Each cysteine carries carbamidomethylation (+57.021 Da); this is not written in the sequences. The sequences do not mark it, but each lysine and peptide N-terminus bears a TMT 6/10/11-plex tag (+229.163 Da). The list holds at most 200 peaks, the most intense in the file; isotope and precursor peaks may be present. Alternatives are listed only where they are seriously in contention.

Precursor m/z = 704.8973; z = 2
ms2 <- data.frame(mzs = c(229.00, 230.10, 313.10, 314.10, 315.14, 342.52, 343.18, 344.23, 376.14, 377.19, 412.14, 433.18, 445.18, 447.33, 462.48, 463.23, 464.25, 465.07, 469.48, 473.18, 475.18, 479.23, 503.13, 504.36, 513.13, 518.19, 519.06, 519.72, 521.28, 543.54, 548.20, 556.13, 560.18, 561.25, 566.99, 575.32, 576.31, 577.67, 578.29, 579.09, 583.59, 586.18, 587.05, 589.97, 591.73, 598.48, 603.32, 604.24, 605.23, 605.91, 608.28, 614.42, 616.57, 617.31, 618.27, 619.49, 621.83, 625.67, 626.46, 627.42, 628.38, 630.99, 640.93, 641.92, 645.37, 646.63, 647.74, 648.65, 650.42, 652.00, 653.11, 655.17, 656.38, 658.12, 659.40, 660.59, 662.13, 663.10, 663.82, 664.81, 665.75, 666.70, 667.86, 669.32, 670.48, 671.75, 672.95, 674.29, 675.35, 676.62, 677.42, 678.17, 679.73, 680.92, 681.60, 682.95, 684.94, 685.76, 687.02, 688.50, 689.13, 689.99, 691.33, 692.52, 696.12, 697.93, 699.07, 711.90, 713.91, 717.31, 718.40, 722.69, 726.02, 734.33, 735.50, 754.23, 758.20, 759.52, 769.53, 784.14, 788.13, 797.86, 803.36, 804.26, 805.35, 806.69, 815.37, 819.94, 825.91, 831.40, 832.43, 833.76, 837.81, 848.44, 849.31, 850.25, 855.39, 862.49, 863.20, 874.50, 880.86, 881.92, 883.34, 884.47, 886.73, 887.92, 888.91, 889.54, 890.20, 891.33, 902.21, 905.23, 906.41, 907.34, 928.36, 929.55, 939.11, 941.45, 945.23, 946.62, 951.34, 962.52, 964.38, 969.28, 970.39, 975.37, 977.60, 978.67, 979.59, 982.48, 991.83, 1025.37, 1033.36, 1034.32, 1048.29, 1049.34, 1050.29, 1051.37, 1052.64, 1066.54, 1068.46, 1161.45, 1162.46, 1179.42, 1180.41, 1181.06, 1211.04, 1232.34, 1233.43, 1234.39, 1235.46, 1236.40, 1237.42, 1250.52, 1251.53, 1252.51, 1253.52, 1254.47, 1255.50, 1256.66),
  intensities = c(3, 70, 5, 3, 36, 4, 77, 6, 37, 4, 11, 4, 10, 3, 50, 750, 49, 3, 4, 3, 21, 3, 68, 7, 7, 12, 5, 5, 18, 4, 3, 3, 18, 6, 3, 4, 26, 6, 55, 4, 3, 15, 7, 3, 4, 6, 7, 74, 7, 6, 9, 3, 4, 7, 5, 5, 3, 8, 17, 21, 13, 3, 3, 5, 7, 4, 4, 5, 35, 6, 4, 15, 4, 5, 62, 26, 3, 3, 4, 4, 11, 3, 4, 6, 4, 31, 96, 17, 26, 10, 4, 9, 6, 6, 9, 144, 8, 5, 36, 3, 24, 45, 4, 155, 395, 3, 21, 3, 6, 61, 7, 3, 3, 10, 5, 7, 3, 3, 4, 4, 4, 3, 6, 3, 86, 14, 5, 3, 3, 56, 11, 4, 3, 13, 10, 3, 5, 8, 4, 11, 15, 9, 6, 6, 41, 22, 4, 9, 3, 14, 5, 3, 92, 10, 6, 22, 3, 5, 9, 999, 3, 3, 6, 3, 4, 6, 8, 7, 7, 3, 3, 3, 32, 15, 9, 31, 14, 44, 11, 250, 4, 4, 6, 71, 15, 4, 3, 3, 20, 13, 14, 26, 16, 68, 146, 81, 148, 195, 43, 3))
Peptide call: LCTLNDSK, 0.99
Precursor error: +0.2 ppm; Protein match: Nucleoporin SEH1 (SEH1, P53011); Location: 101-108; Organism: Saccharomyces cerevisiae
Explained peaks:
mz,ion
376.14,y1
463.23,y2
578.29,y3
805.35,y5
906.41,y6
1066.54,y7
343.18,b1
503.13,b2
604.24,b3
717.31,b4
831.40,b5
1033.36,b7
675.35,y4-NH3
315.14,a1
475.18,a2
576.31,a3
696.12,precursor-H2O^2+
377.19,y1 isotope
464.25,y2 isotope
579.09,y3 isotope
605.23,b3 isotope
718.40,b4 isotope
832.43,b5 isotope
907.34,y6 isotope
1034.32,b7 isotope

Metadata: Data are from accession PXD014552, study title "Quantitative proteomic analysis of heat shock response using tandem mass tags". Species: Saccharomyces cerevisiae. Low-resolution MS/MS; allow 0.5 m/z on fragment masses.